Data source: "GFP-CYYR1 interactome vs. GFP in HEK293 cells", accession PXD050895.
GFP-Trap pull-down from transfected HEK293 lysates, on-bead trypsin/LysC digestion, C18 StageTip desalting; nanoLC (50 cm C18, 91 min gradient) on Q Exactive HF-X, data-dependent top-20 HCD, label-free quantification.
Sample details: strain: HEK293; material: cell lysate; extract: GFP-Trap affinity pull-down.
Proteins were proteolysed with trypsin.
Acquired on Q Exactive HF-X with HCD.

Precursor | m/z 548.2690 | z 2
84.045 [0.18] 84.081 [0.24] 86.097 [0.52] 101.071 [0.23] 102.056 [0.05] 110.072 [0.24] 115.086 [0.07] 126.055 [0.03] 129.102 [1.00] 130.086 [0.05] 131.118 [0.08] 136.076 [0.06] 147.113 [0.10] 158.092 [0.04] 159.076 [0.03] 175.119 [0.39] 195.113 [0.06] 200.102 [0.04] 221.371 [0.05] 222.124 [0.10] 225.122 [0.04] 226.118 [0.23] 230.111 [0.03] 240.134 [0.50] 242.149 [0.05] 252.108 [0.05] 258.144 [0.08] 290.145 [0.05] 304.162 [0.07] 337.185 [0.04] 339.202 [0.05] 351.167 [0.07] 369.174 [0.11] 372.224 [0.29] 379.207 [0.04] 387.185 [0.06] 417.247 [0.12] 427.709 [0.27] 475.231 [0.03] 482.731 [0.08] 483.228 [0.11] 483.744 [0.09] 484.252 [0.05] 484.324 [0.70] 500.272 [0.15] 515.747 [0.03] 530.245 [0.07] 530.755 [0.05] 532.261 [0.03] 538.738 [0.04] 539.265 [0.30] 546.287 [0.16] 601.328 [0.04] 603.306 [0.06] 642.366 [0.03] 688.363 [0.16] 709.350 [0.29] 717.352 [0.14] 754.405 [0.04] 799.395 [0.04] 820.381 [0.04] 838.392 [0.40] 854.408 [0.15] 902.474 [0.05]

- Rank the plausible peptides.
  EKEYEIER
Certainty: firm, 99%

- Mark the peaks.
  {"84.045": "E-H2O immonium", "84.081": "K-NH3 immonium", "86.097": "L/I immonium", "102.056": "a_1", "136.076": "Y immonium", "158.092": "y_1-NH3", "175.119": "y_1", "240.134": "b_2-H2O", "258.144": "b_2", "304.162": "y_2", "369.174": "b_3-H2O", "387.185": "b_3", "417.247": "y_3", "475.231": "y_7-NH3++", "483.744": "y_7++", "539.265": "precursor-H2O++", "546.287": "y_4", "709.350": "y_5", "820.381": "y_6-H2O", "838.392": "y_6"}
Apparently also in the isolation window: EKPQISAAQSTQPQK (3+, m/z 547.63): y_1 147.113, y_3 372.224, y_5 601.328, y_6 688.363, b_7 754.405